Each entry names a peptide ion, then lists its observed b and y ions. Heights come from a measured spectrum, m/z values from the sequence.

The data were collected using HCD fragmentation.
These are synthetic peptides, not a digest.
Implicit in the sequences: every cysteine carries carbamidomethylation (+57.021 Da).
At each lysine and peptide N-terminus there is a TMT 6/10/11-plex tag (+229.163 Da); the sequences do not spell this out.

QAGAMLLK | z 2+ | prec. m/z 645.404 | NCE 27
mz:358.229 ab:9999 = b1+
mz:376.276 ab:8300 = y1+
mz:429.266 ab:5898 = b2+
mz:486.287 ab:1700 = b3+
mz:489.360 ab:4499 = y2+
mz:557.324 ab:4399 = b4+
mz:602.444 ab:3200 = y3+
mz:688.365 ab:4099 = b5+
mz:733.484 ab:3401 = y4+
mz:801.449 ab:3300 = b6+
mz:804.521 ab:1200 = y5+
mz:861.543 ab:4499 = y6+
mz:914.533 ab:2700 = b7+
mz:932.580 ab:6601 = y7+

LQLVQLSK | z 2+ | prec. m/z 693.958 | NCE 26
mz:343.254 ab:7997 = b1+
mz:376.276 ab:3999 = y1+
mz:463.308 ab:6000 = y2+
mz:471.313 ab:3999 = b2+
mz:576.392 ab:3999 = y3+
mz:584.397 ab:6000 = b3+
mz:683.465 ab:7997 = b4+
mz:704.450 ab:9999 = y4+
mz:803.519 ab:6000 = y5+
mz:811.524 ab:3999 = b5+
mz:916.603 ab:3999 = y6+
mz:924.608 ab:3999 = b6+
mz:1011.640 ab:1999 = b7+
mz:1044.661 ab:6000 = y7+

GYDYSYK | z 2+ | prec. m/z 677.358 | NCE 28
mz:287.192 ab:1000 = b1+
mz:376.276 ab:4099 = y1+
mz:450.255 ab:1000 = b2+
mz:539.339 ab:800 = y2+
mz:565.282 ab:9999 = b3+
mz:626.371 ab:1600 = y3+
mz:728.345 ab:700 = b4+
mz:789.434 ab:7001 = y4+
mz:815.377 ab:800 = b5+
mz:904.461 ab:900 = y5+
mz:978.441 ab:1200 = b6+

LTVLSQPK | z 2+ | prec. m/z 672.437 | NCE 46
mz:343.254 ab:4899 = b1+
mz:376.276 ab:2199 = y1+
mz:444.302 ab:7001 = b2+
mz:473.328 ab:9999 = y2+
mz:543.370 ab:4399 = b3+
mz:601.387 ab:300 = y3+
mz:656.454 ab:2300 = b4+
mz:688.419 ab:900 = y4+
mz:743.486 ab:1400 = b5+
mz:801.503 ab:500 = y5+
mz:871.545 ab:300 = b6+
mz:900.572 ab:200 = y6+
mz:1001.619 ab:200 = y7+

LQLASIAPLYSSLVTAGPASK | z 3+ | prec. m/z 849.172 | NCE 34
mz:316.202 ab:400 = y4++
mz:343.254 ab:100 = b1+
mz:344.713 ab:200 = y5++
mz:376.276 ab:1200 = y1+
mz:430.756 ab:200 = y7++
mz:463.308 ab:1500 = y2+
mz:471.313 ab:200 = b2+
mz:534.345 ab:400 = y3+
mz:584.397 ab:300 = b3+
mz:631.398 ab:6498 = y4+
mz:655.434 ab:600 = b4+
mz:688.419 ab:9198 = y5+
mz:742.466 ab:1000 = b5+
mz:759.456 ab:2300 = y6+
mz:855.550 ab:2300 = b6+
mz:860.504 ab:3501 = y7+
mz:926.587 ab:9999 = b7+
mz:959.572 ab:1500 = y8+
mz:1072.656 ab:200 = y9+
mz:1136.724 ab:1999 = b9+
mz:1299.787 ab:500 = b10+
mz:1386.819 ab:300 = b11+
mz:1473.851 ab:200 = b12+

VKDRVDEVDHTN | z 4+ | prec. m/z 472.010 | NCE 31
mz:133.061 ab:700 = y1+
mz:234.108 ab:600 = y2+
mz:319.880 ab:100 = b4+++
mz:391.245 ab:1500 = b6+++
mz:401.265 ab:400 = b3++
mz:434.259 ab:300 = b7+++
mz:505.624 ab:9999 = b9+++
mz:551.310 ab:1300 = b10+++
mz:584.993 ab:100 = b11+++
mz:586.364 ab:200 = b6++
mz:650.885 ab:200 = b7++
mz:700.419 ab:200 = b8++
mz:714.305 ab:200 = y6+
mz:757.933 ab:2900 = b9++

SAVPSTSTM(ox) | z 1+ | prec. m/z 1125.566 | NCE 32
mz:166.053 ab:100 = y1+
mz:267.101 ab:200 = y2+
mz:317.202 ab:500 = b1+
mz:354.133 ab:100 = y3+
mz:388.239 ab:4199 = b2+
mz:455.181 ab:100 = y4+
mz:487.308 ab:9999 = b3+
mz:584.361 ab:200 = b4+
mz:639.265 ab:1800 = y6+
mz:671.393 ab:700 = b5+
mz:738.334 ab:200 = y7+
mz:772.440 ab:800 = b6+
mz:859.472 ab:700 = b7+
mz:960.520 ab:500 = b8+